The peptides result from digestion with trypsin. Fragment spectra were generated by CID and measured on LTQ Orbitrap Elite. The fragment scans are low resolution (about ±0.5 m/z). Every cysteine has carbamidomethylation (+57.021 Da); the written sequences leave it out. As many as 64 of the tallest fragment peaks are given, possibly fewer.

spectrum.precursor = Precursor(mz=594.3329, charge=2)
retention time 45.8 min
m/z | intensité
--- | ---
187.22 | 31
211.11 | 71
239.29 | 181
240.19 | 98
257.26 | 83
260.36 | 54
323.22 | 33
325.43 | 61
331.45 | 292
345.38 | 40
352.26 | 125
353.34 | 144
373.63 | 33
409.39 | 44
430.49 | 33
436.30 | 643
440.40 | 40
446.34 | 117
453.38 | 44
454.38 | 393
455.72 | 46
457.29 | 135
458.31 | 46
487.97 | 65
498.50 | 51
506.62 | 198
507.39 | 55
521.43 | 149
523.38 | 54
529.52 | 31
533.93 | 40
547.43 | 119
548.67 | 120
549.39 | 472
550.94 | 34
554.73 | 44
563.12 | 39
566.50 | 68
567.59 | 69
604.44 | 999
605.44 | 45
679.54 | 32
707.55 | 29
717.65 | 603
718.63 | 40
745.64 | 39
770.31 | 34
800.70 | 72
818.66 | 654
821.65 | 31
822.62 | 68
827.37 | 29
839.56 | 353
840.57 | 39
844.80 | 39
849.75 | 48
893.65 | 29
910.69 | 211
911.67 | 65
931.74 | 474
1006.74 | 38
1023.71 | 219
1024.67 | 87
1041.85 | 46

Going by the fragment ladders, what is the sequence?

Precursor record: m/z 594.3329 | charge 2+ | neutral mass 1186.651 Da.

y series, read from the C-terminus, starting from water plus a proton (19.018):
y2 260.36: +241.34 = perhaps K/Q + L/I (order unknown)
y3 331.45: +71.09 = A
y4 446.34: +114.89 = D
y5 547.43: +101.09 = T
y6 604.44: +57.01 = G
y7 717.65: +113.21 = L/I
y8 818.66: +101.01 = T
y9 931.74: +113.08 = L/I
MH+ minus the last y ion: 255.92 = maybe K/Q + K/Q

These steps get as far as {255.92}LTLGTDA{241.34}, leaving the gaps open. Mass does not tell L from I, so L stands for either.

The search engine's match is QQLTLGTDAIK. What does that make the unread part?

QQ accounts for the 255.92 gap (calc. 256.117).
IK accounts for the 241.34 gap (calc. 241.179).
Whole peptide: calculated 1186.656 Da, measured 1186.651.

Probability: 0.99
Assignments: 239.29 is b2-H2O, 257.26 is b2, 260.36 is y2, 331.45 is y3, 352.26 is b3-H2O, 353.34 is b3-NH3, 446.34 is y4, 453.38 is b4-H2O, 454.38 is b4-NH3, 521.43 is y10-H2O++, 529.52 is y5-H2O, 547.43 is y5, 566.50 is b5-H2O, 604.44 is y6, 605.44 is y6 isotope, 717.65 is y7, 718.63 is y7 isotope, 800.70 is y8-H2O, 818.66 is y8, 839.56 is b8-H2O, 910.69 is b9-H2O, 931.74 is y9, 1023.71 is b10-H2O